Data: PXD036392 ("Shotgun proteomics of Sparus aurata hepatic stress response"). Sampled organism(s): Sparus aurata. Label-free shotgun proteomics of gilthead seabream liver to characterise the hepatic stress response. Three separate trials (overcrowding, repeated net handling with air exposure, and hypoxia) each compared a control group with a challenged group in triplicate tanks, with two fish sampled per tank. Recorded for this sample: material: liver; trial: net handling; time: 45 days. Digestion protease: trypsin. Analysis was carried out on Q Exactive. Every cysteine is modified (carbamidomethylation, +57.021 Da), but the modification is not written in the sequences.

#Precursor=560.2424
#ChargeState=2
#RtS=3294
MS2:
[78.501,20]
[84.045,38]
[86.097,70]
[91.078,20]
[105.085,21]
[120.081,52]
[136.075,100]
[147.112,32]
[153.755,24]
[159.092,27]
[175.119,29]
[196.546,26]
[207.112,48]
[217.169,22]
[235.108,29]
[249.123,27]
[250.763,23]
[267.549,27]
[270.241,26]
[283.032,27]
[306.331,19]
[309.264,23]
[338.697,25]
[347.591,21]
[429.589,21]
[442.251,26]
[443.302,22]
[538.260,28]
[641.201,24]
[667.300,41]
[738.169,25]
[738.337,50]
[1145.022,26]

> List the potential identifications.
YAM(+15.99)AEEFSR
Assignment confidence: 99%

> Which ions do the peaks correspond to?
| m/z | ion |
|---|---|
| 84.045 | imm E-H2O |
| 120.081 | imm F |
| 136.075 | imm Y |
| 175.119 | y1 |
| 207.112 | a2 |
| 235.108 | b2 |
| 538.260 | y4 |
| 667.300 | y5 |
| 738.337 | y6 |

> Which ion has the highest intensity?
m/z 136.075 is labelled imm Y, which refers to the immonium ion of tyrosine.

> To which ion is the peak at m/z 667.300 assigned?
At m/z 667.300 the ion is y5, which denotes the last 5 residues (EEFSR), charge 1+.

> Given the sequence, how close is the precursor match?
With a calculated m/z of 560.2424, the error comes to 0.0 ppm.

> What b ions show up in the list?
b2.